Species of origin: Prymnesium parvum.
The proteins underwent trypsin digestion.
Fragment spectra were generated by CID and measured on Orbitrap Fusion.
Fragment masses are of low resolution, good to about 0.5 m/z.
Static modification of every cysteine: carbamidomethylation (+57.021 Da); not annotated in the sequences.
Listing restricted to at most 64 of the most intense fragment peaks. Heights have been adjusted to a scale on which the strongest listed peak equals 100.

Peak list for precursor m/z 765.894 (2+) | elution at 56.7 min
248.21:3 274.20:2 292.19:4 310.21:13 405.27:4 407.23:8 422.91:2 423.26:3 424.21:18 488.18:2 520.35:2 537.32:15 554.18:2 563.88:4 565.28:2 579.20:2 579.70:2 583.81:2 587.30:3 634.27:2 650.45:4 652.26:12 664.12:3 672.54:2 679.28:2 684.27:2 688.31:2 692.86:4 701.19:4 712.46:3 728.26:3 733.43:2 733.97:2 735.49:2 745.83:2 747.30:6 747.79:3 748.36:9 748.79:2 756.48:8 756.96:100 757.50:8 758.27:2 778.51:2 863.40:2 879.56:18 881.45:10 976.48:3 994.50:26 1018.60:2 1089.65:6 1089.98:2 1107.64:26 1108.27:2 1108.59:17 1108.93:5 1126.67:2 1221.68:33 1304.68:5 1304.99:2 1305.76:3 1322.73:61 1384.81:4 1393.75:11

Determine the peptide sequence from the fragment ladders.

The precursor at m/z 765.894, charge 2+, has a neutral mass of 1529.773 Da.

y series, reading in from the C-terminus, initial value water plus a proton (19.018):
y? 424.21: +405.19 = a gap, left open
y? 650.45: +226.24 = possibly E + P, or L/I + L/I (order not shown)
y? 778.51: +128.06 = K/Q
y? 879.56: +101.05 = T
y? 1108.59: +229.03 = possibly D + N, or K/Q + T (order not shown)
y? 1221.68: +113.09 = L/I
y? 1322.73: +101.05 = T
y? 1393.75: +71.02 = A
How far from the last y ion to MH+? 137.03 = H

Series: b; read from: N-terminus; start: a proton (1.007):
b? 423.26: +422.25 = a gap, left open
b? 652.26: +229.00 = possibly D + N, or K/Q + T (order not shown)
b? 881.45: +229.19 = possibly D + N, or K/Q + T (order not shown)
b? 1107.64: +226.19 = possibly E + P, or L/I + L/I (order not shown)
b? 1384.81: +277.17 = possibly N + Y (order not shown)
Remainder from the last b ion to MH+ minus water: 127.96 = K/Q

Putting the steps together: HATL<gap 229.00>T(K/Q)<gap 226.19><gap 277.17>(K/Q). This is not a full sequence. L = Leu or Ile.

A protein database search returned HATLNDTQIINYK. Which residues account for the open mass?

ND weighs 229.070, for the gap of 229.00.
II weighs 226.168, for the gap of 226.19.
NY weighs 277.106, for the gap of 277.17.
The whole peptide comes to 1529.784 Da, against 1529.773 measured.

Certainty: 0.99
Peak annotations:
y2 or b3: 310.21
b4-H2O: 405.27
y3-NH3: 407.23
b4: 423.26
y3: 424.21
b5 or y4: 537.32
b6-H2O: 634.27
y5: 650.45
b6: 652.26
b12^2: 692.86
prec-H2O^2: 756.96
y6: 778.51
b8-H2O: 863.40
y7: 879.56
b8: 881.45
b9 or y8: 994.50
b10-H2O: 1089.65
b10: 1107.64
y9: 1108.59
y10: 1221.68
y11-H2O: 1304.68
y11: 1322.73
b12: 1384.81
y12: 1393.75